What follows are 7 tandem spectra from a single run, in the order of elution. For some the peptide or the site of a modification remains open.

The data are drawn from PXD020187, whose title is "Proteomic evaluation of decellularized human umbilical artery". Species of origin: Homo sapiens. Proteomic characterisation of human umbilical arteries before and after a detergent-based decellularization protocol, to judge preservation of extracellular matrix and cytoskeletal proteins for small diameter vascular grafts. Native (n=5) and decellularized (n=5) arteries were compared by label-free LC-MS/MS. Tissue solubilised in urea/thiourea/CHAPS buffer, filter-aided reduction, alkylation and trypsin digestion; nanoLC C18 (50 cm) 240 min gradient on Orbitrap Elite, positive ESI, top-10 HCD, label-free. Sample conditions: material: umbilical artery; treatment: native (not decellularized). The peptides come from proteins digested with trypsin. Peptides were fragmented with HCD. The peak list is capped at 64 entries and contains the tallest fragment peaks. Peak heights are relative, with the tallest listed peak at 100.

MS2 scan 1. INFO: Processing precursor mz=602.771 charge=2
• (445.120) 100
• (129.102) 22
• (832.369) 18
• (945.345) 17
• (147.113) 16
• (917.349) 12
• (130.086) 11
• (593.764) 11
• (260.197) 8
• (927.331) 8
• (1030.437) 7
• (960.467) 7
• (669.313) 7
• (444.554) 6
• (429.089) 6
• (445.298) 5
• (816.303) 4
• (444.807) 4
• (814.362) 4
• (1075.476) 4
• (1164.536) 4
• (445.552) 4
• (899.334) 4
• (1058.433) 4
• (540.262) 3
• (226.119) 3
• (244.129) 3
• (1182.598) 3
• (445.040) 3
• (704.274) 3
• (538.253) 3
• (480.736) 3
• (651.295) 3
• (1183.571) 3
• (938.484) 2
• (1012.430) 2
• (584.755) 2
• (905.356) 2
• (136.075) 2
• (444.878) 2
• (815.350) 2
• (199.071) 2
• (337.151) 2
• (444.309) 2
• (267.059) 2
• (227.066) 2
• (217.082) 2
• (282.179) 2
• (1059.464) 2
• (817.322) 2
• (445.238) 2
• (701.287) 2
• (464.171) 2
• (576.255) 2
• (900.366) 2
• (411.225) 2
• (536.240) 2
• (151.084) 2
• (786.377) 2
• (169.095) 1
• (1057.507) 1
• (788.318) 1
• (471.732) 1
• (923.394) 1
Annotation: y1 +K at 147.113; y2 +I at 260.197; y3 +E(na) at 411.225; y4 +E at 540.262; y5 +E at 669.313; y6 +Y at 832.369; y7 +K at 960.467; y7 2+ at 480.736; y8 +D at 1075.476; y8 2+ at 538.253; b4 at 536.240; b7 +EEE(na) at 945.345; b8 +I at 1058.433; y1-H2O at 129.102; y1-NH3 at 130.086; y5-H2O at 651.295; y6-H2O at 814.362; y6-NH3 at 815.350; y7-H2O 2+ at 471.732; b2-H2O at 227.066; b7-H2O at 927.331; b7-H2O 2+ at 464.171; a2 at 217.082; a7 at 917.349; a8 at 1030.437; p-H2O 2+ at 593.764; imm Y at 136.075
Rank 1: EDKYEEEIK with a sodium ion in place of a proton (+21.982 Da) (unlocalised) (90%)

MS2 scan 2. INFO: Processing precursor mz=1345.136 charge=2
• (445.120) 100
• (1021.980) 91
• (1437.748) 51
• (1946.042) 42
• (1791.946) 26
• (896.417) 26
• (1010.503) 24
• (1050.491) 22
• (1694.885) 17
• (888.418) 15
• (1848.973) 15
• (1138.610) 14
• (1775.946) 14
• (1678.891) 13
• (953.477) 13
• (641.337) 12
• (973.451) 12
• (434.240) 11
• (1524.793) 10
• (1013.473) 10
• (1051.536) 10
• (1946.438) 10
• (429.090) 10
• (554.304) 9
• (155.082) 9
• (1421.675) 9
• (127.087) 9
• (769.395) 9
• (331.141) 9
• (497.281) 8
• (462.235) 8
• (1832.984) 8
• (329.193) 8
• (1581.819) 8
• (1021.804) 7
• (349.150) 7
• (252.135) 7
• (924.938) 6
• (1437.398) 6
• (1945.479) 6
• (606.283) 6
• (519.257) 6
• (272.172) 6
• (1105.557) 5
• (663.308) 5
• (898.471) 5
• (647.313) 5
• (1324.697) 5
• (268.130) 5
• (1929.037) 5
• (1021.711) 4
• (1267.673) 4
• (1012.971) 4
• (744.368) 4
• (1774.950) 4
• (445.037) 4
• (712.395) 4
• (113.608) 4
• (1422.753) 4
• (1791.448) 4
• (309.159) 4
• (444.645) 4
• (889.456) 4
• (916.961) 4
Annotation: y2 +PR at 272.172; y3 +G at 329.193; y5 +PA at 497.281; y6 +G at 554.304; y7 +S at 641.337; y9 +GA at 769.395; y11 +PS at 953.477; y12 +G at 1010.503; y16 at 1421.675; y20 2+ at 888.418; y22 2+ +P(ox)G at 973.451; y23 2+ +P at 1021.980; y24 2+ +G at 1050.491; b4 at 349.150; b5 +L at 462.235; b7 +QG at 647.313; b8 +P at 744.368; y23-H2O 2+ at 1012.971; y23-NH3 2+ at 1013.473; b4-H2O at 331.141; b10-H2O at 896.417; a5 at 434.240; internal GPP(ox) at 268.130
Rank 1: GFSGLQGPP(ox)GPP(ox)GSPGEQGPSGASGPAGPR (65%)

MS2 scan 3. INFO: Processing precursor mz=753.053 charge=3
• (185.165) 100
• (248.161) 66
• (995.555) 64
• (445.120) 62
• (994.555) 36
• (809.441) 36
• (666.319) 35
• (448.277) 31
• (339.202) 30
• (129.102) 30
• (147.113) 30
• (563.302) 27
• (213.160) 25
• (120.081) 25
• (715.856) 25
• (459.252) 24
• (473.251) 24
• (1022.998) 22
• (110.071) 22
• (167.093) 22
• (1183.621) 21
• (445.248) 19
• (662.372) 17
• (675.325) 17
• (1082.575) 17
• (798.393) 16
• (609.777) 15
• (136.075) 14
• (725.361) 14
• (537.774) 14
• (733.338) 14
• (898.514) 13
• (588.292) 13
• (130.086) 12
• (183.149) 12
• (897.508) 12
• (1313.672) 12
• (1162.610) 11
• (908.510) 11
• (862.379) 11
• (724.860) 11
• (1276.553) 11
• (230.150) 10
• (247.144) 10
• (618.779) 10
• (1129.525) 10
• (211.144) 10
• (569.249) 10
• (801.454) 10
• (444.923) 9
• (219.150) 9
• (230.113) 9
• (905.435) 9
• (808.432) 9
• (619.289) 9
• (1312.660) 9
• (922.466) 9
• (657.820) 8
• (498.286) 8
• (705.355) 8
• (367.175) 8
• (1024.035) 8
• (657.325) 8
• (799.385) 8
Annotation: y1 +K at 147.113; y2 +T at 248.161; y4 +SL at 448.277; y5 +D at 563.302; y6 +V at 662.372; y7 +F at 809.441; y8 +V at 908.510; y10 +SS at 1082.575; y11 +T at 1183.621; y12 +E at 1312.660; y13 2+ +H at 725.361; y16 2+ +H(cam)SL at 922.466; y18 2+ +SN at 1022.998; b2 +LV at 213.160; b7 at 808.432; b8 2+ +H at 473.251; b9 2+ +E at 537.774; b10 2+ +T at 588.292; b12 2+ +SS at 675.325; b13 2+ +V at 724.860; b14 2+ +F at 798.393; b16 2+ +VD at 905.435; y1-H2O at 129.102; y1-NH3 at 130.086; y2-H2O at 230.150; b12-H2O 2+ at 666.319; b13-H2O 2+ at 715.856; a2 at 185.165; internal VF-CO at 219.150; internal VF at 247.144; imm H at 110.071; imm F at 120.081; y12 isotope at 1313.672
Rank 1: LVSNH(cam)SLHETSSVFVDSLTK (70%)

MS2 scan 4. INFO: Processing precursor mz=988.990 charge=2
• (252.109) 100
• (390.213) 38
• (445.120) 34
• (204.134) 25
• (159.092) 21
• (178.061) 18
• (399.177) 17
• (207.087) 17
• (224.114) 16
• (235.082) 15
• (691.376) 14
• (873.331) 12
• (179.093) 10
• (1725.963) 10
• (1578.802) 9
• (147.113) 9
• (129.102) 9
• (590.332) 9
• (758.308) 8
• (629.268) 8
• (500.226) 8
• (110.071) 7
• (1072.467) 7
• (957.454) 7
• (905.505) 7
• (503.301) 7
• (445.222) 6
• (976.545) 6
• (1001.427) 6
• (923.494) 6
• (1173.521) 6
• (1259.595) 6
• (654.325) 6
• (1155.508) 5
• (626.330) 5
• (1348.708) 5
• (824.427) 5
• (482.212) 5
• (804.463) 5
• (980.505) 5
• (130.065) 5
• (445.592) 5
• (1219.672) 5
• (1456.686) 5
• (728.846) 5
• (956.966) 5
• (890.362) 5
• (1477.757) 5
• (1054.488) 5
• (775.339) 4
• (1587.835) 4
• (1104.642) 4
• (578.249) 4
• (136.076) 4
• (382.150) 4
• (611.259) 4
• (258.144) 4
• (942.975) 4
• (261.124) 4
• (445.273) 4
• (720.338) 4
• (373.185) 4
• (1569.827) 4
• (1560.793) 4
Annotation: y1 +K at 147.113; y2 +G at 204.134; y3 +W at 390.213; y4 +L at 503.301; y5 +S at 590.332; y6 +T at 691.376; y7 +I at 804.463; y8 +T at 905.505; y9 +A at 976.545; y10 +K at 1104.642; y11 +D at 1219.672; y12 +E at 1348.708; y13 +E at 1477.757; y14 +T at 1578.802; b2 +(cam)-GH at 252.109; b3 +F at 399.177; b4 +T at 500.226; b5 +E at 629.268; b6 +E at 758.308; b7 +D at 873.331; b8 +K at 1001.427; b9 +A at 1072.467; b10 +T at 1173.521; y1-H2O at 129.102; y3-NH3 at 373.185; y14-H2O at 1560.793; b4-H2O at 482.212; b5-H2O at 611.259; b10-H2O at 1155.508; b10-H2O 2+ at 578.249; b13-H2O at 1456.686; b13-H2O 2+ at 728.846; a2 at 224.114; imm H at 110.071; imm W at 159.092
Rank 1: (cam)-GHFTEEDKATITSLWGK (45%); else GH(cam)FTEEDKATITSLWGK (30%)
Localization is not certain.

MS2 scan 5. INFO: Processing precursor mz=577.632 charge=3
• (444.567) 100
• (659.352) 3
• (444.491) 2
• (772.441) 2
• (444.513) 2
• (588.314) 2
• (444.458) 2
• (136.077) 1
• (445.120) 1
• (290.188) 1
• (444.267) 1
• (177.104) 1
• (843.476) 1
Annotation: y5 at 588.314; y6 +A at 659.352; y7 +L at 772.441; y8 +A at 843.476; a1 at 177.104; a2 at 290.188
Rank 1: (cam)-FLEQQNAALAAEVNR (35%)

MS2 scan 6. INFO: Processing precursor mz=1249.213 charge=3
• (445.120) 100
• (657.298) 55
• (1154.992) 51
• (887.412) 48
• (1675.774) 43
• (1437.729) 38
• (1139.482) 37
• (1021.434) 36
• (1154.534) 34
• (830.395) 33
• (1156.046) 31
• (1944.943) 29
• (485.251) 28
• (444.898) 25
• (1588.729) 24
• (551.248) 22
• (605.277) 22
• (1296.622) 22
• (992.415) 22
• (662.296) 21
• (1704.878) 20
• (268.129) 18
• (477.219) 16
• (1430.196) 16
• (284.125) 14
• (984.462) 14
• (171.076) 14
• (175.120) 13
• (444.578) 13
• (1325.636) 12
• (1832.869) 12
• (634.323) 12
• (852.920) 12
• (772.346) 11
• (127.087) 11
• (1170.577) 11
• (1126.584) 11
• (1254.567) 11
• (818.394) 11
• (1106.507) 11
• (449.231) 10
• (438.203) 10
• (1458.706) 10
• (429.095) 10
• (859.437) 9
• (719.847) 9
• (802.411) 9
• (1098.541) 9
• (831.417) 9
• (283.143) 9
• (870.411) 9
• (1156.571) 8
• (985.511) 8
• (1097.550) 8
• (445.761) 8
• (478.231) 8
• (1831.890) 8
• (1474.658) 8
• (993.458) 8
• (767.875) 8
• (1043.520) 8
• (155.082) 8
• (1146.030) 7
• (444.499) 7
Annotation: y1 +R at 175.120; y3 +FY at 485.251; y5 +GD at 657.298; y8 +GYD at 992.415; y9 +F at 1139.482; y19 2+ at 1021.434; y22 2+ +PP(ox)G at 1154.992; b2 +GP at 155.082; b3 +Q at 283.143; b5 +GH at 477.219; b6 +Q at 605.277; b7 +G at 662.296; b9 +PA at 830.395; b10 +G at 887.412; b11 +P at 984.462; b13 +P(ox)G at 1154.534; b27-H2O 2+ at 1156.046; a2 at 127.087; internal P(ox)G at 171.076; internal GPP(ox) at 268.129; internal P(ox)GP(ox) at 284.125; internal PP(ox)GP(ox)P at 478.231; internal PP(ox)GP(ox)P(ox)G at 551.248
Rank 1: GPQGHQGPAGPP(ox)GP(ox)P(ox)GPP(ox)GP(ox)PGVSGGGYDFGYDGDFYR (15%); else GPQGHQGPAGPP(ox)GP(ox)P(ox)GP(ox)PGPP(ox)GVSGGGYDFGYDGDFYR (15%)
Localization is not certain.

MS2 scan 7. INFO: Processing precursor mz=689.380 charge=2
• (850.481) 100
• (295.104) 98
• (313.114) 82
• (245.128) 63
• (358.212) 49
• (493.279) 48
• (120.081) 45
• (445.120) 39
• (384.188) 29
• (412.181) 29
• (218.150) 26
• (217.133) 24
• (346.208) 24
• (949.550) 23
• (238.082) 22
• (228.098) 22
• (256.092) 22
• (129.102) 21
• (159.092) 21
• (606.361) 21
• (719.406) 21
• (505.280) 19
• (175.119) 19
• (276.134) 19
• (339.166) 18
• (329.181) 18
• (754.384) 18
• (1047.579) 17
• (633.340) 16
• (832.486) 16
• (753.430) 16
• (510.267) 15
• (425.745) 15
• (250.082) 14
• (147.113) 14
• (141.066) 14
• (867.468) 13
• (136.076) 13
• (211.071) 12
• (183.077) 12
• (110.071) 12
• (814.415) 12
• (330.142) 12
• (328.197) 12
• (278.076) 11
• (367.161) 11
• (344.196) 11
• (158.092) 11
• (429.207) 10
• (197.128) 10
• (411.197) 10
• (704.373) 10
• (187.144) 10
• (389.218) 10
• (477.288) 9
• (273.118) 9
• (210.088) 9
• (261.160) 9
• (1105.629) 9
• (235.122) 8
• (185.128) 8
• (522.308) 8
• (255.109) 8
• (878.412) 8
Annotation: nothing assigned
Rank 1: not identified